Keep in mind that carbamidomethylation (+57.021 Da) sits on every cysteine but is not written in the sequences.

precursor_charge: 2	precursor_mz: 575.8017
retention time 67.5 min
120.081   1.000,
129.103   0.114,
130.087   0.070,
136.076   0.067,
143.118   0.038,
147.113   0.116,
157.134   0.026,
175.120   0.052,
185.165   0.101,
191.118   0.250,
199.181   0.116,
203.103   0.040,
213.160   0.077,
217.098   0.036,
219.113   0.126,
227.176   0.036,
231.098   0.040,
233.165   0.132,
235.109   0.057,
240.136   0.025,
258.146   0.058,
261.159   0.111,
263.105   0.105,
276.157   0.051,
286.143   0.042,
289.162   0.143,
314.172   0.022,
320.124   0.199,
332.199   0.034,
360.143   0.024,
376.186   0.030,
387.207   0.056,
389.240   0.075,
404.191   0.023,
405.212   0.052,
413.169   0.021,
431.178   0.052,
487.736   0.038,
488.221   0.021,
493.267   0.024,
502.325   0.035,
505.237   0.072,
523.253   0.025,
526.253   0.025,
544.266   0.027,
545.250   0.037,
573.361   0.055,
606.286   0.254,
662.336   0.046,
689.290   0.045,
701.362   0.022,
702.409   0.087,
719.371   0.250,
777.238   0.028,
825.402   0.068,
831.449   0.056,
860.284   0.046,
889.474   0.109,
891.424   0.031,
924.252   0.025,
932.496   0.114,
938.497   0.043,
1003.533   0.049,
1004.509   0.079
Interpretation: FATEEALLEK 99%
Precursor mass error: -2.5 ppm | Intensity explained: 49% | Bond coverage: 9 of 9 | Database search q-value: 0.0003 | Source protein: Ubiquitin-conjugating enzyme E2 H (A0A8R2AMB8) | Protein's organism: Bombyx mori | Observed mass: 1149.589 Da | Stretches of unproven order: none
Peak identities: {"147.113": "y1", "276.157": "y2", "389.240": "y3", "502.325": "y4", "573.361": "y5", "702.409": "y6", "831.449": "y7", "932.496": "y8", "1003.533": "y9", "219.113": "b2", "129.103": "y1-H2O", "130.087": "y1-NH3", "258.146": "y2-H2O", "493.267": "y9-H2O(2+)", "191.118": "a2", "199.181": "internal LL-CO", "203.103": "internal TE-CO", "227.176": "internal LL", "231.098": "internal TE", "314.172": "internal EAL", "360.143": "internal TEE", "431.178": "internal ATEE", "120.081": "imm. F"}

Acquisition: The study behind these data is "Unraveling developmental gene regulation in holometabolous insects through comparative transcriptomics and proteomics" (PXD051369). Taxon: Bombyx mori. Conditions of this sample: material: whole animal; time: pupa, day 3 post-pupation; stage: pupa. The peptides come from proteins digested with trypsin. Which instrument and fragmentation? Orbitrap Exploris 480 and HCD.